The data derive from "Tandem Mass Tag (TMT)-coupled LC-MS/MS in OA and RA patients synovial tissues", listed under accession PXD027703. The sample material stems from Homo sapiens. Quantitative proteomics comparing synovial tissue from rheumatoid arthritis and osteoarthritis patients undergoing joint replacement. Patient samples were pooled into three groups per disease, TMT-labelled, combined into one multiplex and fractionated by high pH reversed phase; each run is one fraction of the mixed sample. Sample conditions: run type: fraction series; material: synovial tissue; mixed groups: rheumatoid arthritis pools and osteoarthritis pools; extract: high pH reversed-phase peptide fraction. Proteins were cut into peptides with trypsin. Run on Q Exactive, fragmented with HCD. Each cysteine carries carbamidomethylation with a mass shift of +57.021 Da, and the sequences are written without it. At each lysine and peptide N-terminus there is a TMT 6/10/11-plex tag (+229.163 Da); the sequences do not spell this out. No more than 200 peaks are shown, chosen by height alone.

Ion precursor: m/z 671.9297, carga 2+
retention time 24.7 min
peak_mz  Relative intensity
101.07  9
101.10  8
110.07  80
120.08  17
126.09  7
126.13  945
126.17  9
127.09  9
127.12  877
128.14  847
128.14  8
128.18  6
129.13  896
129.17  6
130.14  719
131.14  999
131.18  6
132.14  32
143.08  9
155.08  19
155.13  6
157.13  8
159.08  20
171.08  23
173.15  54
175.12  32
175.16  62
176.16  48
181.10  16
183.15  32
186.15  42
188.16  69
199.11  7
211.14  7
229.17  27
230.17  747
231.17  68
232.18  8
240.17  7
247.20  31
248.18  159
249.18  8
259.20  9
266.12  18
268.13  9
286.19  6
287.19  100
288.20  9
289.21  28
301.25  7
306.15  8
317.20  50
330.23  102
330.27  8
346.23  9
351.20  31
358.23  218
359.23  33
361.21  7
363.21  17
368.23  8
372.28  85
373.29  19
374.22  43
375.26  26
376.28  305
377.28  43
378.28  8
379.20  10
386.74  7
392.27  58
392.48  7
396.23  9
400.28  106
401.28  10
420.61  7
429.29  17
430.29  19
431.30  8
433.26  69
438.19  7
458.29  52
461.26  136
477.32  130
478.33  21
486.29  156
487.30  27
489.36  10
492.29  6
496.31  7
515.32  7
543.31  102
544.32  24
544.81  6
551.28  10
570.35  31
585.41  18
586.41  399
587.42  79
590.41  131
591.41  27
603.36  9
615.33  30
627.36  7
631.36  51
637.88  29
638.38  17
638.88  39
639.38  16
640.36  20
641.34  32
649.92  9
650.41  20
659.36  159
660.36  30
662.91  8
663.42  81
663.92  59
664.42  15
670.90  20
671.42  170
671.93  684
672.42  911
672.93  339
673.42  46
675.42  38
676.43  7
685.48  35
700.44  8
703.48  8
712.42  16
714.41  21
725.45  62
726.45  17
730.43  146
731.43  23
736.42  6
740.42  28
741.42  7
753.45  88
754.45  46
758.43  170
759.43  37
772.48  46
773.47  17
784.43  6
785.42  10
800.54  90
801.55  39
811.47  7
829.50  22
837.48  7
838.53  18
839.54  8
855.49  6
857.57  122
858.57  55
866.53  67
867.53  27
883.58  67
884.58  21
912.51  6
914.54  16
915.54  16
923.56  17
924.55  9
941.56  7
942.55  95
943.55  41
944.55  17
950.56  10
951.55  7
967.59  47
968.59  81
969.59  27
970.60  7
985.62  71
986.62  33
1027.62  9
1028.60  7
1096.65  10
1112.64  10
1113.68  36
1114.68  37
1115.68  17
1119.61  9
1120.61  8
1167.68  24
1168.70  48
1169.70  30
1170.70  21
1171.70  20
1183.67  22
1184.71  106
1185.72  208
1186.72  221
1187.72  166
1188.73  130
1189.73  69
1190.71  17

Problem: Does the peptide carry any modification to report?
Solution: No modifications to list.

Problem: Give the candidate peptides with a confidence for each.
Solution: QQGPILTK
Match confidence: confident, 99%
Other contenders: none in contention

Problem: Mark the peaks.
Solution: 376.28: y1+, 477.32: y2+, 590.41: y3+, 800.54: y5+, 857.57: y6+, 429.29: y6++, 985.62: y7+, 358.23: b1+, 486.29: b2+, 543.31: b3+, 640.36: b4+, 753.45: b5+, 866.53: b6+, 967.59: b7+, 685.48: y4-H2O+, 968.59: y7-NH3+, 736.42: b5-NH3+, 950.56: b7-NH3+, 330.23: a1+, 458.29: a2+, 515.32: a3+, 725.45: a5+, 662.91: prec-H2O++, 663.42: prec-NH3++, 671.93: prec++, 396.23: internal QGPI, 101.07: imm. Q, 230.17: tag ion, 126.13: tag reporter, 127.12: tag reporter, 128.14: tag reporter, 128.14: tag reporter, 129.13: tag reporter, 130.14: tag reporter, 131.14: tag reporter, 132.14: tag reporter isotope, 231.17: tag ion isotope, 232.18: tag ion 2nd isotope, 359.23: b1+ isotope, 377.28: y1+ isotope, 378.28: y1+ 2nd isotope, 478.33: y2+ isotope, 487.30: b2+ isotope, 544.32: b3+ isotope, 591.41: y3+ isotope, 663.92: prec-NH3++ isotope, 664.42: prec-NH3++ 2nd isotope, 672.42: prec++ isotope, 672.93: prec++ 2nd isotope, 673.42: prec++ 3rd isotope, 726.45: a5+ isotope, 754.45: b5+ isotope, 801.55: y5+ isotope, 858.57: y6+ isotope, 867.53: b6+ isotope, 969.59: y7-NH3+ isotope, 970.60: y7-NH3+ 2nd isotope, 986.62: y7+ isotope

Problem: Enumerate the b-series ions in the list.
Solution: b1, b2, b3, b4, b5, b6 and b7.

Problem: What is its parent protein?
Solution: Isoform 4 of Interleukin enhancer-binding factor 3 (ILF3, Q12906-4), residues 520 to 527.

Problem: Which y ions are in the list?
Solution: y1, y2, y3, y5, y6 and y7.

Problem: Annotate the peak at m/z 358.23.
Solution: Peak m/z 358.23 -> b1+: the first residue (Q), charge 1+.